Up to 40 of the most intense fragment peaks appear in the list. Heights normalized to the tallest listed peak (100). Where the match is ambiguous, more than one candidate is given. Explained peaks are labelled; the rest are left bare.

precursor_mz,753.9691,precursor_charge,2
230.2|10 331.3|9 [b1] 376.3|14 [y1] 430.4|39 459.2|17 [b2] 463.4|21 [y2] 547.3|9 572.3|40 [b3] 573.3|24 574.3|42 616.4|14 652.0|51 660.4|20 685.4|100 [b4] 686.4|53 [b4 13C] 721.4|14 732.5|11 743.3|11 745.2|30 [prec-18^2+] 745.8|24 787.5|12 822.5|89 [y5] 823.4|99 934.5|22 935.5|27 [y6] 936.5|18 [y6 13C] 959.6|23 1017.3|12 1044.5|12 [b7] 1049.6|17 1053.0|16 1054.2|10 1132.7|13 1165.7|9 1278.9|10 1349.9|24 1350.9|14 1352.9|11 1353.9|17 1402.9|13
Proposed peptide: [TMT6plex]-TQLLPYVSK[TMT6plex], 99%
Molecular formula: C65[13C]8H121N13[15N]2O18; Monoisotopic mass: 1505.9223 Da; Intensity explained: 42%; Cleavages seen: 6 of 8

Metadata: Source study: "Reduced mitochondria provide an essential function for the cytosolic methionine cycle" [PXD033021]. Source species: Paratrimastix pyriformis. Cleavage enzyme: trypsin. Fragmentation was carried out by CID, with Orbitrap Fusion as the instrument. The fragment scans are low resolution (about ±0.5 m/z).